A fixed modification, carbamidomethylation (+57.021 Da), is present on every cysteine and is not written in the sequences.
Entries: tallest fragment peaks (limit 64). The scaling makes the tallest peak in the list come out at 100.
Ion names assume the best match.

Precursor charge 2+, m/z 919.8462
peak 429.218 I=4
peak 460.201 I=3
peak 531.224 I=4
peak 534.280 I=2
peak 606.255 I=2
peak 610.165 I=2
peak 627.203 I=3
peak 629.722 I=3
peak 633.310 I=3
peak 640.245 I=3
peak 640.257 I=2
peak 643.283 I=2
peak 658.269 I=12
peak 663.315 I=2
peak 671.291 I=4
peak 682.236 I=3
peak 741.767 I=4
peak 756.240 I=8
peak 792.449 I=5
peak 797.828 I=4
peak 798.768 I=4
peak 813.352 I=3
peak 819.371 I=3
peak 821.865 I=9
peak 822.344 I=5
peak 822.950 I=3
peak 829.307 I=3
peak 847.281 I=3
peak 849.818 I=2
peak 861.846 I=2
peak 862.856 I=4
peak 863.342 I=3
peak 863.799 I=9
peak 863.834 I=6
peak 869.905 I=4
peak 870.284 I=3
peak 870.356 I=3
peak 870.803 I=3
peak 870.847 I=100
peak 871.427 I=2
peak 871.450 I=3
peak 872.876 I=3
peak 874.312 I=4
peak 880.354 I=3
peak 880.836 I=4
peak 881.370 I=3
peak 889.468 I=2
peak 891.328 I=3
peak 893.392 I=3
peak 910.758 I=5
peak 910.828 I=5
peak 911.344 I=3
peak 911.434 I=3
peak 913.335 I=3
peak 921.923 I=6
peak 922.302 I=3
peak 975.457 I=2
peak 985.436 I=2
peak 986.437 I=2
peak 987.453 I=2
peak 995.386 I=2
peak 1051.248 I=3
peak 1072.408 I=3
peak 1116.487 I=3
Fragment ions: 870.847 (precursor-H3PO4++) | 658.269 (b6-H3PO4) | 756.240 (b6) | 910.828 (precursor-H2O++) | 819.371 (y7) | 627.203 (b5) | 633.310 (y5) | 922.302 (b8-H3PO4) | 911.344 (precursor-NH3++) | 460.201 (b4) | 985.436 (y9-H3PO4) | 986.437 (y9-H3PO4 iso1) | 610.165 (b5-NH3)
Peptide matches:
1. TKDDS[Phospho]EPS[Phospho]GEETVER: 0.85
Mods: phosphorylation on S5 and phosphorylation on S8
Formula: C66H109N19O38P2
Precursor error: +6.6 ppm
Explained intensity: 46%
Cleavages seen: 5 of 14
Source protein: Inositol 1,4,5-triphosphate receptor associated 2 (IRAG2, Q12912)
Protein's organism: Homo sapiens
Stretches of unproven order: T1-D4, P7-S8, G9-E10, E11-R15

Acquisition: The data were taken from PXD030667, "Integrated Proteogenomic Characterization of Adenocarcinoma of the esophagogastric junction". Taxonomy: Homo sapiens. Digested with trypsin. Measurements were performed with autoflex as the instrument.